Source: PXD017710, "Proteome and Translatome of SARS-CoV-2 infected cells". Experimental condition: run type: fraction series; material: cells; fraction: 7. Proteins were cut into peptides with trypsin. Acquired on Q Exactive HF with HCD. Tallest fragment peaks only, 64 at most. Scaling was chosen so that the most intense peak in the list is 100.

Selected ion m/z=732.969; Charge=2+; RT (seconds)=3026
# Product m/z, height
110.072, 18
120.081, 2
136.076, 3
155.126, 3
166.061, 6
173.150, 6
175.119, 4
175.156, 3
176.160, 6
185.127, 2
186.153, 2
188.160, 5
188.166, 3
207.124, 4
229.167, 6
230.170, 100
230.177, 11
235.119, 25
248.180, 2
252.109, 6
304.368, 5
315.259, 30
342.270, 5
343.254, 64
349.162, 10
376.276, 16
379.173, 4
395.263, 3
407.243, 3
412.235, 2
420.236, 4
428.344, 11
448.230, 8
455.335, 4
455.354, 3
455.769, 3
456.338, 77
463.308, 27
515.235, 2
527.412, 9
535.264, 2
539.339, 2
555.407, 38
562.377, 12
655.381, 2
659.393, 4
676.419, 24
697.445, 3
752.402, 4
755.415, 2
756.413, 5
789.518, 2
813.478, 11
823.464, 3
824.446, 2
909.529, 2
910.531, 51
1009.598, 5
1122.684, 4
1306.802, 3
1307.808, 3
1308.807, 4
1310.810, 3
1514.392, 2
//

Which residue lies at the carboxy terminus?
Lysine [K].

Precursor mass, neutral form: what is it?
It comes to 1463.923 Da, via (m/z − 1.00728) × 2.

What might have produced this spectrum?
(tmt)-IIVPHNVSK(tmt) - high, 99%

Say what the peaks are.
110.072 -> imm. H, 207.124 -> PH-CO internal, 230.170 -> intact tag, 235.119 -> PH internal, 252.109 -> HN internal, 315.259 -> a1, 343.254 -> b1, 349.162 -> PHN internal, 376.276 -> y1, 395.263 -> b5++, 407.243 -> y5++, 428.344 -> a2, 448.230 -> VPHN internal, 455.769 -> y6++, 456.338 -> b2, 463.308 -> y2, 527.412 -> a3, 535.264 -> PHNVS internal, 555.407 -> b3, 562.377 -> y3, 659.393 -> y4-NH3, 676.419 -> y4, 789.518 -> b5, 813.478 -> y5, 910.531 -> y6, 1009.598 -> y7, 1122.684 -> y8

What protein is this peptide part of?
Enhancer of mRNA-decapping protein 3 (EDC3, Q96F86), residues 261 to 269.

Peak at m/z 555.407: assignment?
m/z 555.407, ion b3, the first 3 residues (IIV), charge 1+.